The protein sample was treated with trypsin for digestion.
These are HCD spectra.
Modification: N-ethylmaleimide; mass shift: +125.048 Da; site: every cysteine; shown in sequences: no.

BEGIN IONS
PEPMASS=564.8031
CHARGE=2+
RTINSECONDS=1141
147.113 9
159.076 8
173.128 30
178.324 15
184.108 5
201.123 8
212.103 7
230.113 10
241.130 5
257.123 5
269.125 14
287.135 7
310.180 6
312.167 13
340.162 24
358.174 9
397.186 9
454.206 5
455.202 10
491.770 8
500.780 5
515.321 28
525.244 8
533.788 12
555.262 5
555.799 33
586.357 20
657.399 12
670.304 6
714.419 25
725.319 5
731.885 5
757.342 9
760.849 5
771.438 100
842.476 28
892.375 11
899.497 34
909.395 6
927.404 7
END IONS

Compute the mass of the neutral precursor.
From (m/z − 1.00728) × 2 we get 1127.592 Da.

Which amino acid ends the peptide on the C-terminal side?
That is lysine (K).

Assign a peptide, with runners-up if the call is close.
AGTGAGGAAPATVK
Confidence: almost certain

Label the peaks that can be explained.
147.113 = y(1) | 159.076 = GT internal | 173.128 = TV-CO internal | 201.123 = TV internal | 212.103 = b(3)-H2O | 230.113 = b(3) | 257.123 = AGGA internal | 269.125 = b(4)-H2O | 287.135 = b(4) | 340.162 = b(5)-H2O | 358.174 = b(5) | 397.186 = b(6)-H2O | 454.206 = b(7)-H2O | 491.770 = y(12)-H2O(2+) | 500.780 = y(12)(2+) | 515.321 = y(5) | 525.244 = b(8)-H2O | 555.799 = p-H2O(2+) | 586.357 = y(6) | 657.399 = y(7) | 714.419 = y(8) | 771.438 = y(9) | 842.476 = y(10) | 899.497 = y(11)

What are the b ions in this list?
b3, b4 and b5.

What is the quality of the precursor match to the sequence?
Theory gives m/z 564.8040; the error is then -1.6 ppm.

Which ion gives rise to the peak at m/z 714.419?
The peak at m/z 714.419 is assigned to y(8), which represents the last 8 residues (GAAPATVK), charge 1+.